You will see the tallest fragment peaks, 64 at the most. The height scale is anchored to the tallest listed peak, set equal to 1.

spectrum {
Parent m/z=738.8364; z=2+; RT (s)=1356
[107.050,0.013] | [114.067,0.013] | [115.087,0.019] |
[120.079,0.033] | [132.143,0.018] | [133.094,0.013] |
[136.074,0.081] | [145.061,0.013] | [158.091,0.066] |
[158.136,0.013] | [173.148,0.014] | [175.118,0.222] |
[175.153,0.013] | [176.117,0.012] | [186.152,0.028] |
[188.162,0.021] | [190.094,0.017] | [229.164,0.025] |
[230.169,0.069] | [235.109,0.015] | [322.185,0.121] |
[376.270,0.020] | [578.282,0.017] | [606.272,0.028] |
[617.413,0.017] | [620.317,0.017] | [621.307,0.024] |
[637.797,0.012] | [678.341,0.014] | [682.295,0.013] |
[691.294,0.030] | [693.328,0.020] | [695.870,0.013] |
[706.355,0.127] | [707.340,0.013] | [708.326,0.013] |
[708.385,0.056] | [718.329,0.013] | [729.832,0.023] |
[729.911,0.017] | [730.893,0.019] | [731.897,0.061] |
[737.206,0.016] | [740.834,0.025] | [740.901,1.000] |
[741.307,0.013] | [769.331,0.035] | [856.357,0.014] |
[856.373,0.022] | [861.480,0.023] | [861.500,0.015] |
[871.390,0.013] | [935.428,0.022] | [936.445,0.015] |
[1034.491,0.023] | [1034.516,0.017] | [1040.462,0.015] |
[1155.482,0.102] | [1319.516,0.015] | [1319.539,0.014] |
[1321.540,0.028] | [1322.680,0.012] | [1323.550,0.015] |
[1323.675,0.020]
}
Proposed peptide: [+229.1629]-SEC[+57.0215]YSPSDFR
Match confidence: secure, 99%
Could also be: none close
Explained intensity: 32%
Measured neutral mass: 1475.658 Da
Peak annotations: {"imm. F": 120.079, "imm. Y": 136.074, "y1-NH3": 158.091, "y1": 175.118, "tag ion": 230.169, "y2": 322.185, "a3": 578.282, "b3": 606.272, "y5": 621.307, "y6-NH3": 691.294, "y6": 708.326, "precursor-H2O++": 729.832, "b4": 769.331, "b5": 856.373, "y7": 871.390, "b6-H2O": 935.428, "b7": 1040.462, "b8": 1155.482}

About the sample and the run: Conditions of this sample: organism: Haematococcus pluvialis; material: extracellular vesicles from culture medium; treatment: high light (350 µmol/m2/s) and sodium acetate (45 mM) stress; extract: exosome protein extraction kit, tryptic peptides; method: TMT labelling, HPLC fractionation, LC-MS/MS. The sample was digested using trypsin.